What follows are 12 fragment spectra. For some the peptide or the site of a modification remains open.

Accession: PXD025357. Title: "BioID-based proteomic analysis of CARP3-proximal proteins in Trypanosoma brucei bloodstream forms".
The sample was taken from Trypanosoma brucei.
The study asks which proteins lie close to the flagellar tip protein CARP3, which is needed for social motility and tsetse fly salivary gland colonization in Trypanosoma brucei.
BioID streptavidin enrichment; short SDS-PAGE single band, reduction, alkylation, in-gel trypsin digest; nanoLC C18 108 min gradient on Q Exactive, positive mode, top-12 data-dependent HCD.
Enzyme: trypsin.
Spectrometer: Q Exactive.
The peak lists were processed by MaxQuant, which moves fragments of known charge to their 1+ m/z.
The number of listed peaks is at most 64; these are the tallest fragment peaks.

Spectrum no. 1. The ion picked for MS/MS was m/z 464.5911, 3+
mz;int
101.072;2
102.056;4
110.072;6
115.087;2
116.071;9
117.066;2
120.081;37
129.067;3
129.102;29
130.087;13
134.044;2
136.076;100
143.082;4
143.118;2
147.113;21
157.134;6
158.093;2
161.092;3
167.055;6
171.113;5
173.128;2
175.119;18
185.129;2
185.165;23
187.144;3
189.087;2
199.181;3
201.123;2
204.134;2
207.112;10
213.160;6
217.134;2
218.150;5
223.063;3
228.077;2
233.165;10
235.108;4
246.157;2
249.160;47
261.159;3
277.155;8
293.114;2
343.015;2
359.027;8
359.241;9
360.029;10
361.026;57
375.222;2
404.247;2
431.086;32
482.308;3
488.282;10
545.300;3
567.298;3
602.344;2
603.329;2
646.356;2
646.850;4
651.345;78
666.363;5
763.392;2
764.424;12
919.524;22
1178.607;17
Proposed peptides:
#1 VLGSDPFKDITAK with an M+1 precursor	favoured
Marked peaks: F immonium (120.081); y1-H2O (129.102); a2 (185.165); y8 (919.524); y1 (147.113); y11 (1178.607); y1-NH3 (130.087); b2 (213.160); y2 (218.150); y2-NH3 (201.123)

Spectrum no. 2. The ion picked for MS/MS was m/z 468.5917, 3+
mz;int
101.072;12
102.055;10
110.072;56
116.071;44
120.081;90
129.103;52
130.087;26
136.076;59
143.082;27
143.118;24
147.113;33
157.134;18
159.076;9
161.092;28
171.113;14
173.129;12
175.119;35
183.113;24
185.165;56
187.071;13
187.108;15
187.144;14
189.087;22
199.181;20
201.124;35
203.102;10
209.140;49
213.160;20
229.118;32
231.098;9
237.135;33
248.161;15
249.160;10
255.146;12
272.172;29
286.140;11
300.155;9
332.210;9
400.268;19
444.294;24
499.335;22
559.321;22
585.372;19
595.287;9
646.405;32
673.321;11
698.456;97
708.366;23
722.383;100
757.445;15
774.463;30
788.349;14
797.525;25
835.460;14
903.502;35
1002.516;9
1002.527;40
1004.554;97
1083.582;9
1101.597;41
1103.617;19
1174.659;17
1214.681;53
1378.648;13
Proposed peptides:
#1 LDAVTEQFVKPR with an M+1 precursor	probable
Molecular formula: C63H103N17O19
Calculated monoisotopic mass: 1401.7616 Da
Residues the ladder does not order: L1-D2
Marked peaks: y8 (1004.554); F immonium (120.081); y7 (903.502); y1 (175.119); a2 (201.124); y5 (646.405); b2 (229.118); y6 (774.463); y2 (272.172); y4 (499.335); y9 (1103.617); y3 (400.268); y10 (1174.659); Q immonium (101.072); y2-NH3 (255.146); internal DAV (286.140); E immonium (102.055); b3 (300.155)

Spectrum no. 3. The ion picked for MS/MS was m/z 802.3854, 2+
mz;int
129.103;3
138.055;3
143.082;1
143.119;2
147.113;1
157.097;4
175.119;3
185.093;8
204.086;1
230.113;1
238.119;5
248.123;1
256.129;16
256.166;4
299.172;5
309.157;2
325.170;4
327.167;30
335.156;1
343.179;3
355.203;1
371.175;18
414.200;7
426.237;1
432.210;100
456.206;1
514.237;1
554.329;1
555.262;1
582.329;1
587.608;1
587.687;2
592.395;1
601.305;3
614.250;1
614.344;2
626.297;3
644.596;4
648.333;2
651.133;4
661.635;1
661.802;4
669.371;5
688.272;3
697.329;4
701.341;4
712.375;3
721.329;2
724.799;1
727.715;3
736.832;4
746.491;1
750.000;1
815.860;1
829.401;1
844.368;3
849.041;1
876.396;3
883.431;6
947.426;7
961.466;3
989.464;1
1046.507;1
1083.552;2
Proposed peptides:
#1 SPAAETVAANNSAPM(ox)R with an M+1 precursor	secure
Molecular formula: C64H107N21O25S
Calculated monoisotopic mass: 1601.7468 Da
Residues the ladder does not order: S1-P2, V7-A8, A9-M15
Marked peaks: b4 (327.167); b3 (256.129); b2 (185.093); b3-H2O (238.119); a4 (299.172); a2 (157.097); y1 (175.119); y8 (876.396); y11-CH4SO (1083.552); b4-H2O (309.157); b5 (456.206); y10 (1046.507)

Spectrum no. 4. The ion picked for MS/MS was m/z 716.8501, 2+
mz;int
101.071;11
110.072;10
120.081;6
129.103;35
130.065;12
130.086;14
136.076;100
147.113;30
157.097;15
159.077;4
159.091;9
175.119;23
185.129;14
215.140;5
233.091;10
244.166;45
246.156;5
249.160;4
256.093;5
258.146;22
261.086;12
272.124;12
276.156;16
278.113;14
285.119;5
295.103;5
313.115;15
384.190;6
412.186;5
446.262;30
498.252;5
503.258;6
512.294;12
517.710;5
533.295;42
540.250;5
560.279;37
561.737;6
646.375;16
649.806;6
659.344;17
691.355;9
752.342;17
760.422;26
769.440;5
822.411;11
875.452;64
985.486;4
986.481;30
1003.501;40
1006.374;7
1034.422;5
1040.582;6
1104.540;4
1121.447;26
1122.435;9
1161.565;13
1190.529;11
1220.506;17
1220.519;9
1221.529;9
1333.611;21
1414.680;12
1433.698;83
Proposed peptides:
#1 VGDGTQDNLSGLEK	favoured
Marked peaks: y8 (875.452); y5 (533.295); y9 (1003.501); a2 (129.103); y9-NH3 (986.481); y1 (147.113); y4 (446.262); y7 (760.422); y2-H2O (258.146); y13 (1333.611); y6 (646.375); y2 (276.156); b2 (157.097); y1-NH3 (130.086); y11 (1161.565); b3 (272.124); Q immonium (101.071); b6-H2O (540.250); b5-H2O (412.186); y9-H2O (985.486); y10 (1104.540); internal GT (159.077)

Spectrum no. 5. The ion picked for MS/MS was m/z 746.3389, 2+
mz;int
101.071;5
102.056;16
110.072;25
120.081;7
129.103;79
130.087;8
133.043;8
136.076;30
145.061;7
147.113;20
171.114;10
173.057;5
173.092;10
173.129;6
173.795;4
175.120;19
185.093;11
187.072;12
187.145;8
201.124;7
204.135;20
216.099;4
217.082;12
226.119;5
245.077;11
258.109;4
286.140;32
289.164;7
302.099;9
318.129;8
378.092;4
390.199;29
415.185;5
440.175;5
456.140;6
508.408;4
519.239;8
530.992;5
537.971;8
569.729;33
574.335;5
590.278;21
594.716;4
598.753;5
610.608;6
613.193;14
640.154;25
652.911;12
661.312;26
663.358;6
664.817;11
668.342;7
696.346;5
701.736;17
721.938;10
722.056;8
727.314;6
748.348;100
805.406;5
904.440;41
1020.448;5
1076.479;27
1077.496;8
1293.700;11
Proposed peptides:
#1 LGDEGDGVSAAEGEGK with an M+1 precursor	secure
Molecular formula: C59H95N17O28
Calculated monoisotopic mass: 1489.6532 Da
Residues the ladder does not order: L1-G2, G5-D6, G7-V8, G13-E14
Marked peaks: y8 (748.348); y1-H2O (129.103); y10 (904.440); b3 (286.140); y4 (390.199); y12 (1076.479); y7 (661.312); y6 (590.278); y1 (147.113); y2 (204.135); E immonium (102.056); b2 (171.114); internal GDE (302.099); y5 (519.239); y1-NH3 (130.087); b4 (415.185); internal AEG (258.109)

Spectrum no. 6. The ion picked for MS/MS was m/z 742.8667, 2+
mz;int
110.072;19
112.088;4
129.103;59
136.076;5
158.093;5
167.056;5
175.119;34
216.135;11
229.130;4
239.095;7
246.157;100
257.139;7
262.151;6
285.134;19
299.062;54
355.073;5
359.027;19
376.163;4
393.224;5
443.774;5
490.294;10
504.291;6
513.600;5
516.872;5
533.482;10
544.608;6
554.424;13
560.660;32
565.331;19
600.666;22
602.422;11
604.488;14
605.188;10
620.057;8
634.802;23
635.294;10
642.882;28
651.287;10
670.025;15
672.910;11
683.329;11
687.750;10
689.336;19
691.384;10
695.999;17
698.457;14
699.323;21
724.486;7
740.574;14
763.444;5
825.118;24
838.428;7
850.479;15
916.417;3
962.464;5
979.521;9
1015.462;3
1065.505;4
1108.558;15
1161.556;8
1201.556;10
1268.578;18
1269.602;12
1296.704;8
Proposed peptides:
#1 SKC(cam)EESKLEFAR with an M+1 precursor	secure
Molecular formula: C62H102N18O22S
Calculated monoisotopic mass: 1482.7137 Da
Residues the ladder does not order: S1-K2, K7-L8
Marked peaks: y2 (246.157); y1 (175.119); y10++ (634.802); y7 (850.479); y9 (1108.558); b2 (216.135); y8 (979.521); y1-NH3 (158.093); y3 (393.224); y6 (763.444); b8 (962.464); y2-NH3 (229.130); R-NH3 immonium (112.088); b3 (376.163)

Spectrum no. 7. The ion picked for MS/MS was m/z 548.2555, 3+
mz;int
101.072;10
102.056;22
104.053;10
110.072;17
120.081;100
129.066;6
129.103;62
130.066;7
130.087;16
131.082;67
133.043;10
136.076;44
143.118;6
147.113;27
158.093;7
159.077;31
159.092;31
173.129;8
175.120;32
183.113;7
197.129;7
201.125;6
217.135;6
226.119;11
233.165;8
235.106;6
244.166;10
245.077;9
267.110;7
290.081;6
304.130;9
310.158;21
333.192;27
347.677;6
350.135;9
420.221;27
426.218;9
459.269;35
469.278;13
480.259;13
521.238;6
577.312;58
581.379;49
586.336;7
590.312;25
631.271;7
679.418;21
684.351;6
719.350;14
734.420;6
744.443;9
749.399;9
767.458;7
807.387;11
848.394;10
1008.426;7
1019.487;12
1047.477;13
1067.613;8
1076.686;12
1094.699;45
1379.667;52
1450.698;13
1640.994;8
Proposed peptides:
#1 ASYAQIC(cam)EEMGINR with an M+1 precursor	probable
Molecular formula: C67H108N20O24S2
Calculated monoisotopic mass: 1640.7287 Da
Residues the ladder does not order: A1-S2, Y3-Q5, G11-N13
Marked peaks: a2 (131.082); Y immonium (136.076); y4 (459.269); y1 (175.120); b2 (159.077); y5 (590.312); E immonium (102.056); y6 (719.350); M immonium (104.053); y7 (848.394); Q immonium (101.072); C(cam) immonium (133.043); b3-H2O (304.130); y1-NH3 (158.093); y8 (1008.426); b5 (521.238)

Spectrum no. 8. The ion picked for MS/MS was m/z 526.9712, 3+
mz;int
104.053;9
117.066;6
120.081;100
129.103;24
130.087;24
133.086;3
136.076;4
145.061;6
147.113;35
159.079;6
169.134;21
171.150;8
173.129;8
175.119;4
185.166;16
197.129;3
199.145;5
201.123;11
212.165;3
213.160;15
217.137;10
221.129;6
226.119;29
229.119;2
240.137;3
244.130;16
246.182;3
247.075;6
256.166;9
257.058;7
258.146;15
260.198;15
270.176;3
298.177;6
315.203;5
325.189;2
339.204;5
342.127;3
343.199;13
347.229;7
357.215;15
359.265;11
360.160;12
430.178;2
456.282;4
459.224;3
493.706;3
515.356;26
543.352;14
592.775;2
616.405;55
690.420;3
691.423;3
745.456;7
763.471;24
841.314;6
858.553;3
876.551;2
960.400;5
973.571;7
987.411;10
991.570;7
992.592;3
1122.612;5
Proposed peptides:
#1 GSVVLMDLFTGVVIK with an M+1 precursor	secure
Molecular formula: C73H124N16O20S
Calculated monoisotopic mass: 1576.8899 Da
Residues the ladder does not order: G1-S2, M6-D7, G11-V12
Marked peaks: F immonium (120.081); y6 (616.405); y1 (147.113); b3-H2O (226.119); y5 (515.356); y1-H2O (129.103); y1-NH3 (130.087); y7 (763.471); b3 (244.130); internal VL-CO (185.166); internal TGV (258.146); internal VL (213.160); y2 (260.198); internal TGVV (357.215); b4 (343.199); internal LMD (360.160); internal DL-CO (201.123); y3 (359.265); M immonium (104.053); internal GVV (256.166); internal VV-CO (171.150); y7-H2O (745.456); y9-H2O (973.571); b2 (145.061); internal MD (247.075); a2 (117.066); internal VV (199.145); a4 (315.203); b5 (456.282); internal VLMD (459.224); internal TGV-H2O (240.137); y8-H2O (858.553); y8 (876.551); internal DL (229.119); b4-H2O (325.189)

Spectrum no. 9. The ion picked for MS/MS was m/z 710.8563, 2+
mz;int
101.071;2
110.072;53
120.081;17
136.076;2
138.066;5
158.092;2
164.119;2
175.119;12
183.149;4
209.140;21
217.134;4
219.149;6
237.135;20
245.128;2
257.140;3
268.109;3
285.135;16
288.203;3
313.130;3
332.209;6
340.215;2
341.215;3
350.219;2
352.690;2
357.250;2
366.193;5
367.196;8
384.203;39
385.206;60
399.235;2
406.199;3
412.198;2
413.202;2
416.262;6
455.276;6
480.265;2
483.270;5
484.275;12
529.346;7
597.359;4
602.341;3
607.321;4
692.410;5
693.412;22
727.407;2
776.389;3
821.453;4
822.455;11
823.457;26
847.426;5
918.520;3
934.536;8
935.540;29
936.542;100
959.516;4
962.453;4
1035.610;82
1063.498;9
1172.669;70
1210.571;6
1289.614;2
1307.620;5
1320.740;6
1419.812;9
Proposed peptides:
#1 LPFTDAC(pam)WGLAR	uncertain
Marked peaks: F immonium (120.081); y1 (175.119); y9 (1063.498); y4 (416.262); y10 (1210.571); y11 (1307.620); y7 (847.426); y8 (962.453); a2 (183.149); y5 (602.341); y6 (776.389); y11-H2O (1289.614); y4-NH3 (399.235); y1-NH3 (158.092)

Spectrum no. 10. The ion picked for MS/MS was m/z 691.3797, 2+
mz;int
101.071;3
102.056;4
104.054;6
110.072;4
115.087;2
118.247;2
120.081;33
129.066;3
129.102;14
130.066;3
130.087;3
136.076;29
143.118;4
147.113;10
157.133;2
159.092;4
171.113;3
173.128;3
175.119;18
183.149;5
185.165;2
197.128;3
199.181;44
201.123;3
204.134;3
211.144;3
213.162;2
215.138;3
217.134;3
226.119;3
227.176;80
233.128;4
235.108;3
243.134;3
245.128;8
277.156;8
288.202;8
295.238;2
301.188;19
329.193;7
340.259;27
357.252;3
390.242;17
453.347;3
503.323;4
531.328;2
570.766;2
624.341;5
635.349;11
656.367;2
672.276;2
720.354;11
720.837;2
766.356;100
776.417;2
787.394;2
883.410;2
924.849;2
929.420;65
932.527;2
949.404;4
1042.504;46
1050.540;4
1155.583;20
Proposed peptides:
#1 LLILYPMT(fo)FSR	uncertain
#2 LLILYPMTFS(fo)R	outside chance
The fragments leave the site open.
Marked peaks, taking the likeliest candidate: y6 (766.356); b2 (227.176); y7 (929.420); y8 (1042.504); a2 (199.181); F immonium (120.081); Y immonium (136.076); b3 (340.259); y9 (1155.583); y1 (175.119); internal ILY (390.242); internal LY (277.156); M immonium (104.054); internal LILY (503.323); internal FS (235.108); b4 (453.347)

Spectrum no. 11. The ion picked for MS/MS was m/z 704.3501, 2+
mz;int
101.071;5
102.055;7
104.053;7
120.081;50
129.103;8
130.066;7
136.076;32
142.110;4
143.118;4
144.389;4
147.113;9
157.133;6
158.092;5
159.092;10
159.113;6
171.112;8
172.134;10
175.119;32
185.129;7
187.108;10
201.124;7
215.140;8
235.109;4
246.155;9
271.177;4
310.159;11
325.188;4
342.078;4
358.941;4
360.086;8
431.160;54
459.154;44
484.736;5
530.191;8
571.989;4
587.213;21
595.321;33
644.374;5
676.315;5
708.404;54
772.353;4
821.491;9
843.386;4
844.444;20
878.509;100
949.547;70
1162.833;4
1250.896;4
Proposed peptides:
#1 C(pyrocam)TDVAGLLSYVAR	favoured
Marked peaks: y8 (878.509); y9 (949.547); y6 (708.404); a4 (431.160); b4 (459.154); y5 (595.321); Y immonium (136.076); y1 (175.119); b6 (587.213); y2 (246.155); y7 (821.491); b3 (360.086); b5 (530.191); internal VA (171.112); internal LS (201.124); y1-NH3 (158.092); b3-H2O (342.078); internal VA-CO (143.118)

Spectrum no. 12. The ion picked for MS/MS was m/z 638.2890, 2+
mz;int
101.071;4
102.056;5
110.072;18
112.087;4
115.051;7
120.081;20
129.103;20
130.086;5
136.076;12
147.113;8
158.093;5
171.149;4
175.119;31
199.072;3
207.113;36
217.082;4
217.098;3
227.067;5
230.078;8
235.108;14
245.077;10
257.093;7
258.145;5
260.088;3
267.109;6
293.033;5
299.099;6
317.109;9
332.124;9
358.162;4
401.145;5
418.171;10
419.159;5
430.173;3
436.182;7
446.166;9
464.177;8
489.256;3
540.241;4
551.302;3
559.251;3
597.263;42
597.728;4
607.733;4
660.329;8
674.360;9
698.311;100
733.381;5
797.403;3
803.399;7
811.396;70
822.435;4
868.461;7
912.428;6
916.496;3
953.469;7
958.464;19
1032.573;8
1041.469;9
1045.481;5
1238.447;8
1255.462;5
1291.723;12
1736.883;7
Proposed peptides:
#1 GGDSFITGSYDR with an M+1 precursor	secure
Molecular formula: C54H79N15O21
Calculated monoisotopic mass: 1273.5575 Da
Residues the ladder does not order: S9-D11
Marked peaks: y6 (698.311); y7 (811.396); y5 (597.263); internal SF-CO (207.113); y1 (175.119); F immonium (120.081); y8 (958.464); internal SF (235.108); Y immonium (136.076); b5-H2O (446.166); b4 (317.109); b3 (230.078); b5 (464.177); b2 (115.051); y3-NH3 (436.182); b4-H2O (299.099); y1-NH3 (158.093); y4 (540.241); R-NH3 immonium (112.087); internal GDS (260.088); internal SF-H2O (217.098); b6-H2O (559.251)